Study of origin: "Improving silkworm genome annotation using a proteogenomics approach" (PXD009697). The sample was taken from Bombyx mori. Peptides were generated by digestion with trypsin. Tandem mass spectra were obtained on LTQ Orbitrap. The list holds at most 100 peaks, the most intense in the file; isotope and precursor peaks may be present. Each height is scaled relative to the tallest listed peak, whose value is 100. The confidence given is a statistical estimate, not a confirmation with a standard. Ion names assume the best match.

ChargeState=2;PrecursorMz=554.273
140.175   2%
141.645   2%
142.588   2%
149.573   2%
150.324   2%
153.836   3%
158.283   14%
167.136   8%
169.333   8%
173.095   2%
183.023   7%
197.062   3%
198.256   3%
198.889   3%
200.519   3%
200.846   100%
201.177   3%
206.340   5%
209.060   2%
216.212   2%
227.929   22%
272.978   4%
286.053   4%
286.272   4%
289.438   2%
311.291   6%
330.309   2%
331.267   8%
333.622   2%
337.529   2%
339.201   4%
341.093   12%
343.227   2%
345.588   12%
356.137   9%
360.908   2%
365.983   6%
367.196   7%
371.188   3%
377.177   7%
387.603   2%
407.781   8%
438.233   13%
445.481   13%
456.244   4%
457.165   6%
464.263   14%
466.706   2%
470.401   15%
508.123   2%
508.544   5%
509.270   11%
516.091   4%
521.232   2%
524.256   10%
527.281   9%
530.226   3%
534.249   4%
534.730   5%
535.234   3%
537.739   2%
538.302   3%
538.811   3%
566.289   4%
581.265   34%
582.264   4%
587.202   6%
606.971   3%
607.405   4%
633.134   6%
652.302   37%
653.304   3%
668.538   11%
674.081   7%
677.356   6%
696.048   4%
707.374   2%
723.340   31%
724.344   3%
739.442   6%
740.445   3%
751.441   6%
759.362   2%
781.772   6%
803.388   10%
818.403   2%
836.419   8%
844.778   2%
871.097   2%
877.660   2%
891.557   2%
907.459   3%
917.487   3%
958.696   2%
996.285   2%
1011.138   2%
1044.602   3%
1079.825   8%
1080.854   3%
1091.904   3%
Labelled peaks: 377.177 is y(3) | 581.265 is y(5) | 652.302 is y(6) | 723.340 is y(7) | 836.419 is y(8) | 907.459 is y(9) | 456.244 is b(5) | 527.281 is b(6) | 818.403 is b(9) | 367.196 is b(4)-H2O | 438.233 is b(5)-H2O | 509.270 is b(6)-H2O | 566.289 is b(7)-H2O | 582.264 is y(5) iso1 | 653.304 is y(6) iso1 | 724.344 is y(7) iso1
Proposed peptide: EAALAAGFSDR
Confidence: 99%
Competing matches: none
Mods: none
Backbone bonds with an ion: 7 of 10
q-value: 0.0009
Protein: acetyl-CoA C-acyltransferase (A0A8R2R375)
Position in protein: 112-122
Taxon: Bombyx mori
Stretches of unproven order: E1-A2, G7-F8, D10-R11